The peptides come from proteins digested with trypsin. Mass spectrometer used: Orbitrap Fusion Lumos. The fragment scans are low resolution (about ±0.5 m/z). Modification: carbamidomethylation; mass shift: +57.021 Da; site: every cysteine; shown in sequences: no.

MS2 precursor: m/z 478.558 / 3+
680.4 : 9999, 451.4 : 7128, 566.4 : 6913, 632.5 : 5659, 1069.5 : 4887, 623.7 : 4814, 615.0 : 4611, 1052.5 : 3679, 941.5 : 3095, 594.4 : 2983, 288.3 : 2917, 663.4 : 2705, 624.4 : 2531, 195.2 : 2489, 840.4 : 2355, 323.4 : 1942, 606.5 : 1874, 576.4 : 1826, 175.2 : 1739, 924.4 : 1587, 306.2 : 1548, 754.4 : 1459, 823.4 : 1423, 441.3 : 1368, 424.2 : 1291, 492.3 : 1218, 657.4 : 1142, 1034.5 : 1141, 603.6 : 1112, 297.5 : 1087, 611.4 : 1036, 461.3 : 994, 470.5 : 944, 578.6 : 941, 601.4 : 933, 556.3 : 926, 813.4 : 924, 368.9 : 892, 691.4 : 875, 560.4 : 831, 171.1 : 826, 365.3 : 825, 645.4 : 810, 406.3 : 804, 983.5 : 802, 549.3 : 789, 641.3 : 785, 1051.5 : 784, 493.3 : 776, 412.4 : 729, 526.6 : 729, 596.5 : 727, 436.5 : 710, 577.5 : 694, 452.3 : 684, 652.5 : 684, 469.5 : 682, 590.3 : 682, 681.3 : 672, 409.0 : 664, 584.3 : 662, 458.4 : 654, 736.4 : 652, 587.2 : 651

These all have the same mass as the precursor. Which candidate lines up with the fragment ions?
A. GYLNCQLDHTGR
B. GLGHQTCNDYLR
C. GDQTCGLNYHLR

Candidate B. Series b and y, matched ions: 5 for A, 18 for B and 3 for C.

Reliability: near certain
Labelled peaks: {"b(2)": 171.1, "y(1)": 175.2, "y(2)": 288.3, "b(4)": 365.3, "b(7)-H2O 2+": 368.9, "y(3)": 451.4, "y(3) iso1": 452.3, "b(9) 2+": 492.3, "y(4)-NH3": 549.3, "y(4)": 566.4, "b(6)-H2O": 576.4, "b(6)-H2O iso1": 577.5, "b(6)": 594.4, "y(10) 2+": 632.5, "y(5)-NH3": 663.4, "y(5)": 680.4, "y(5) iso1": 681.3, "b(7)-H2O": 736.4, "b(7)": 754.4, "y(6)-NH3": 823.4, "y(6)": 840.4, "y(7)-NH3": 924.4, "y(7)": 941.5, "b(9)": 983.5, "y(8)-H2O": 1051.5, "y(8)-NH3": 1052.5, "y(8)": 1069.5}